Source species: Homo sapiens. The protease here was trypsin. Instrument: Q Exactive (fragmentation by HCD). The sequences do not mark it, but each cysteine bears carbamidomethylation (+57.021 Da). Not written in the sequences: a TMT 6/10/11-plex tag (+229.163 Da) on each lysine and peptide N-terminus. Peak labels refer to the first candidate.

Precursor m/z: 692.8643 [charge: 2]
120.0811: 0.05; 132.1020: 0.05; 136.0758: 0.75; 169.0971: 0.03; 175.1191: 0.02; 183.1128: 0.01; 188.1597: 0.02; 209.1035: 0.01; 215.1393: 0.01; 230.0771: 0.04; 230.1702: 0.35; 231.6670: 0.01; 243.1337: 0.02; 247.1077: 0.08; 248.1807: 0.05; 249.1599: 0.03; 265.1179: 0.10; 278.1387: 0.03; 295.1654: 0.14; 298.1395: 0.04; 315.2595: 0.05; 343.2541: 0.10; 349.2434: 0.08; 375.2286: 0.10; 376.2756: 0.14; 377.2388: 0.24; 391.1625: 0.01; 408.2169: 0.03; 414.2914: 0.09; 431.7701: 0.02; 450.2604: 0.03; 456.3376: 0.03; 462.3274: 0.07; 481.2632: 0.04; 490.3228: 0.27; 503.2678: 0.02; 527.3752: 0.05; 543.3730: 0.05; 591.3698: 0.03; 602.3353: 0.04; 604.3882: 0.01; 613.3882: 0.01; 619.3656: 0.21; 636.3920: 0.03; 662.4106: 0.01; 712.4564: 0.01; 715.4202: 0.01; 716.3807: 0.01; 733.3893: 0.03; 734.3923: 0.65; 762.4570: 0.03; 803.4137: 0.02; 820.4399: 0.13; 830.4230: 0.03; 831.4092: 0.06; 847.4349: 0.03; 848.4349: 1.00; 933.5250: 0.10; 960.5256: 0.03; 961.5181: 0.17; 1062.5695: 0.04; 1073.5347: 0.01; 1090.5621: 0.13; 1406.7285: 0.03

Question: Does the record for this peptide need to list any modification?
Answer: No, none to report.

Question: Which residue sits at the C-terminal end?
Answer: Leucine or isoleucine [L/I].

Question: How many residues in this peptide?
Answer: Number of residues: 9.

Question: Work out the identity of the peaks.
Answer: 120.0811 -> immonium F; 132.1020 -> y1; 136.0758 -> immonium Y; 215.1393 -> internal IE-CO; 230.0771 -> internal DN; 230.1702 -> whole tag; 243.1337 -> internal IE; 295.1654 -> y2; 349.2434 -> a1; 377.2388 -> b1; 462.3274 -> a2; 490.3228 -> b2; 591.3698 -> a3; 619.3656 -> b3; 716.3807 -> b4-H2O; 734.3923 -> b4; 820.4399 -> a5; 830.4230 -> b5-H2O; 831.4092 -> b5-NH3; 848.4349 -> b5; 933.5250 -> a6; 961.5181 -> b6; 1062.5695 -> a7; 1073.5347 -> b7-NH3; 1090.5621 -> b7

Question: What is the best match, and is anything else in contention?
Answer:
1. FIEDNIEYI, 99%